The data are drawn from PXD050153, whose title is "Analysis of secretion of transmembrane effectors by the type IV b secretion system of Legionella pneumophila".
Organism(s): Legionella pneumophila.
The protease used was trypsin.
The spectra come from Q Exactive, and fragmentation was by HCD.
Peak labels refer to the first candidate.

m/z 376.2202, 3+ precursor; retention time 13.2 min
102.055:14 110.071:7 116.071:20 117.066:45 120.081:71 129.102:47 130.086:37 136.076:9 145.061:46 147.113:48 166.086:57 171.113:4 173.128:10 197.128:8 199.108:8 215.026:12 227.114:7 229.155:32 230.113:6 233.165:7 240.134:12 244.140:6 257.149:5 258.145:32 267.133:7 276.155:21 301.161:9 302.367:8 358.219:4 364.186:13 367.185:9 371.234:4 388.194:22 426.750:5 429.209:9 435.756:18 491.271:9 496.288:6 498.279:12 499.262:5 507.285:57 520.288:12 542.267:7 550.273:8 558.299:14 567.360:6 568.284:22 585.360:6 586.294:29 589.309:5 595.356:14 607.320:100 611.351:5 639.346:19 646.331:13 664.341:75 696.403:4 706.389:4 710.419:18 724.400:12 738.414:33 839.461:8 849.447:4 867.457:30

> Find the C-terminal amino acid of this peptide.
Lysine, written K.

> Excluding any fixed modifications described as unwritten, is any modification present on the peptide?
Yes. What should be reported: methylation on E2.

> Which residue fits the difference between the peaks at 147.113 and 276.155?
Delta = 129.042; match: glutamate (E) (residue mass 129.043).

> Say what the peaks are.
147.11,y1 +K
276.16,y2 +E
585.36,y5 +PIV
371.23,y6^2 +R
435.76,y7^2 +E
507.29,y8^2 +E[Methyl]
257.15,b2 +IE[Methyl]
639.35,b5 +ERP
129.10,y1-18
130.09,y1-17
258.15,y2-18
426.75,y7-18^2
498.28,y8-18^2
229.16,a2
611.35,a5
429.21,internal-E[Methyl]ER
496.29,internal-ERPI
102.06,immonium E

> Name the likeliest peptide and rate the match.
IE[Methyl]ERPIVEK
Match probability: 90%